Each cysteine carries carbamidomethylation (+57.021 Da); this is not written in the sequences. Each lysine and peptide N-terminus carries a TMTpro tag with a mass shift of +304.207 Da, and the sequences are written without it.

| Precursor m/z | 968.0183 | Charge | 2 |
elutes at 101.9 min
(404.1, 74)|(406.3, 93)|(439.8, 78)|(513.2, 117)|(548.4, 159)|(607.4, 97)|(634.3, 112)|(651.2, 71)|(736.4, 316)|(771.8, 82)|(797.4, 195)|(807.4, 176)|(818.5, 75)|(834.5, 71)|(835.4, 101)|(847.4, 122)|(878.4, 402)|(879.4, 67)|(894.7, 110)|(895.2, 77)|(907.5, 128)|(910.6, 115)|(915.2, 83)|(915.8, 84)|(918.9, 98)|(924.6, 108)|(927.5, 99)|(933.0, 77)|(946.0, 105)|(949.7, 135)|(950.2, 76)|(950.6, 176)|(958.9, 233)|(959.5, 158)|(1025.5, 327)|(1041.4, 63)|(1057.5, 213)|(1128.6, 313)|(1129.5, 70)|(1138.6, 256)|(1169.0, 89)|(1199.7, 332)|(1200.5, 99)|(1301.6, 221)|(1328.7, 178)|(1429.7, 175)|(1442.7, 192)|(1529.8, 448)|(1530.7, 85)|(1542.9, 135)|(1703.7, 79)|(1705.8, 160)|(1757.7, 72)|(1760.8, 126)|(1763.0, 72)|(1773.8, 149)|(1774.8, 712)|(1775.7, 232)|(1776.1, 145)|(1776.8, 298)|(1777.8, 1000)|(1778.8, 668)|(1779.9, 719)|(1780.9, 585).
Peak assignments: y5 = 634.3; y6 = 797.4; y7 = 910.6; y8 = 1057.5; y9 = 1128.6; y10 = 1199.7; y11 = 1328.7; y12 = 1442.7; y13 = 1529.8; b1 = 406.3; b3 = 607.4; b4 = 736.4; b5 = 807.4; b6 = 878.4; b7 = 1025.5; b8 = 1138.6; b9 = 1301.6; b10 = 1429.7; b11 = 1542.9; b13 = 1760.8; p-H2O++ = 958.9; b6 isotope = 879.4; y9 isotope = 1129.5; y10 isotope = 1200.5; y13 isotope = 1530.7
Interpretation: TSNEAAFLYQLFAR
Confidence in the match: very high, 99%
Calculated monoisotopic mass: 1934.0223 Da
Error: -0.1 ppm
Share of listed intensity explained: 40%
Protein match: Formate dehydrogenase oxidoreductase protein (KY5_1960, A0A291Q608)

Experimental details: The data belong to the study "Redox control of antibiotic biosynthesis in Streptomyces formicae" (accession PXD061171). Source species: Streptomyces formicae. Conditions of this sample: material: whole-cell biomass; medium: SFM agar; time: 5 days growth. The sample was digested using trypsin. Acquisition: CID on Orbitrap Eclipse. Expect fragment mass errors of up to 0.5 m/z.